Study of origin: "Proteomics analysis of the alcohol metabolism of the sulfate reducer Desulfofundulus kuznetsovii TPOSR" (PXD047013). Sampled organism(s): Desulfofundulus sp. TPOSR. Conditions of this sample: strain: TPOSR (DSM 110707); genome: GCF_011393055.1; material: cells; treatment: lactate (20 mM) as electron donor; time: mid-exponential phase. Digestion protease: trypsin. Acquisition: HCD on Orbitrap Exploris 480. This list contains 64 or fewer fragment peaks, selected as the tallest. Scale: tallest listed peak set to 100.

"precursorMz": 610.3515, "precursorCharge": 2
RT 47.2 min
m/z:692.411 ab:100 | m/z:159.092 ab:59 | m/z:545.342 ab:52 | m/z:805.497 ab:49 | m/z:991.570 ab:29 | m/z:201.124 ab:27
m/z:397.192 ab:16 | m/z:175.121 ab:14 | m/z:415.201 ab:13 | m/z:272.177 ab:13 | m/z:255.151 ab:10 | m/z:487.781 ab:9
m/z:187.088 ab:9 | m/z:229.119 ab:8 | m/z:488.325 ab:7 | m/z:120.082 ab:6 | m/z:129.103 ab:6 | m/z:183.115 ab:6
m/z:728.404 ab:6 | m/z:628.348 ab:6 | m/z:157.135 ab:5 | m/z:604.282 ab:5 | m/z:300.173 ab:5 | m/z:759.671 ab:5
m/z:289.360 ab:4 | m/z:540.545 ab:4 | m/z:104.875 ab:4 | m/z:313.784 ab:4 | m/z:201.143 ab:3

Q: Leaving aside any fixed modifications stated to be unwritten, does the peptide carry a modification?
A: No.

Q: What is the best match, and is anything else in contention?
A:
1. EVWLFGSLIR, 0.90

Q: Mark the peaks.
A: y6 (692.411), imm W (159.092), y5 (545.342), y7 (805.497), y8 (991.570), a2 (201.124), b3-18 (397.192), y1 (175.121), b3 (415.201), internal-WL-28 (272.177), y8-17^2+ (487.781), b2 (229.119), y4 (488.325), imm F (120.082), internal-WL (300.173)

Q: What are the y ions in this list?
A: y1, y4, y5, y6, y7 and y8.

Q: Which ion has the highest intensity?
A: m/z 692.411 is labelled y6, which refers to the last 6 residues (FGSLIR), charge 1+.

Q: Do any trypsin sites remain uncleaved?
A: Count: 0.